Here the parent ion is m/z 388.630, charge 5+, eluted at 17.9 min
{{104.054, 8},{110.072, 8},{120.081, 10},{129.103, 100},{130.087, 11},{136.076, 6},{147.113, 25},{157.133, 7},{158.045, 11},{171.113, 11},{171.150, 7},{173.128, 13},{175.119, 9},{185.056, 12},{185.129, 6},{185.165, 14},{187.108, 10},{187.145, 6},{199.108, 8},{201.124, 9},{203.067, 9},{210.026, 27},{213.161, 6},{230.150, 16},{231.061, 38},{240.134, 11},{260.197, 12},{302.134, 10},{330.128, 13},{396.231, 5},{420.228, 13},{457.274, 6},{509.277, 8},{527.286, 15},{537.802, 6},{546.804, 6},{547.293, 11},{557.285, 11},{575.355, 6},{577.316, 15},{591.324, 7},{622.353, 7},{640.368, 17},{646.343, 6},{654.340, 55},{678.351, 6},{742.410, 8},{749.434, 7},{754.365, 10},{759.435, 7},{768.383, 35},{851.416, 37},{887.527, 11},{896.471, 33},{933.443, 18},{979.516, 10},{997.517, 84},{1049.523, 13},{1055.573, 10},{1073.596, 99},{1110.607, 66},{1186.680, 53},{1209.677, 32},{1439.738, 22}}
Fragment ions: 147.113 (y1), 260.197 (y2), 759.435 (y6), 887.527 (y7), 1073.596 (y9), 1186.680 (y10), 396.231 (y10+++), 749.434 (y13++), 185.129 (b2), 640.368 (b6), 129.103 (y1-H2O), 130.087 (y1-NH3), 742.410 (y6-NH3), 622.353 (b6-H2O), 157.133 (a2)
Ranking:
  LAEKPTLLGEKQQDKLK [99%]
Bonds covered: 9 of 16
Protein: Uncharacterized protein (ACA1_311650, L8GUI6)
Protein positions: 17-33

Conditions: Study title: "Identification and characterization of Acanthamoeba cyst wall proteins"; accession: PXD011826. The sample is from Acanthamoeba castellanii str. Neff. The sample: strain: Neff; material: purified mature cyst walls. The proteins underwent trypsin digestion.